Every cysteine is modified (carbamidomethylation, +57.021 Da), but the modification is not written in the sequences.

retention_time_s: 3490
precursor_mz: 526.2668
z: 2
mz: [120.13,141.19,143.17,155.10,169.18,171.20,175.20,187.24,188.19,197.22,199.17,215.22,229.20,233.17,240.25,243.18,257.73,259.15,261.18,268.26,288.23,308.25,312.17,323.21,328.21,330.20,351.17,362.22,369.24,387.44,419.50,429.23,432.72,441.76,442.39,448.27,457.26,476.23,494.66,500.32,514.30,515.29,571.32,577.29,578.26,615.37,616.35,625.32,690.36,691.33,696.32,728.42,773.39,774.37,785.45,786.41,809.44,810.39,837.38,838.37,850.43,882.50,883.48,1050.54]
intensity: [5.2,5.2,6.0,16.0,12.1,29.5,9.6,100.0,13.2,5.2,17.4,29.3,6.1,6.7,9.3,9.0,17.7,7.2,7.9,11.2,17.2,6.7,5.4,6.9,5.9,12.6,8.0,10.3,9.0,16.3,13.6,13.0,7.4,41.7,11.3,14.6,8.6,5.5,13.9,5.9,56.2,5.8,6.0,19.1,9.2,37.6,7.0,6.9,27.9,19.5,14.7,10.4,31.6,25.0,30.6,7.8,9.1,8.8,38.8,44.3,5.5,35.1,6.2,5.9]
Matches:
1. TIM(ox)LESWR - 0.99
Calculated mass: 1050.5168 Da | Precursor error: +2.1 ppm | Backbone bonds with an ion: 5 of 7 | Precursor neutral mass: 1050.519 Da
Peak assignments: y1 = 175.20, a2 = 187.24, b2-H2O = 197.22, b2 = 215.22, b3 = 362.22, y6^2 = 419.50, y3 = 448.27, b4-H2O = 457.26, y4 = 577.29, y4 isotope = 578.26, y5 = 690.36, y6 = 837.38

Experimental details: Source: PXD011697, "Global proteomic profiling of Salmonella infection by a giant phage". Sampled organism(s): Salmonella phage SPN3US. Sample details: material: cells; medium: M9CA medium with glucose. The proteins had been digested by trypsin. Tandem mass spectra were obtained on Orbitrap Fusion Lumos. MS2 resolution: low (0.5 m/z tolerance).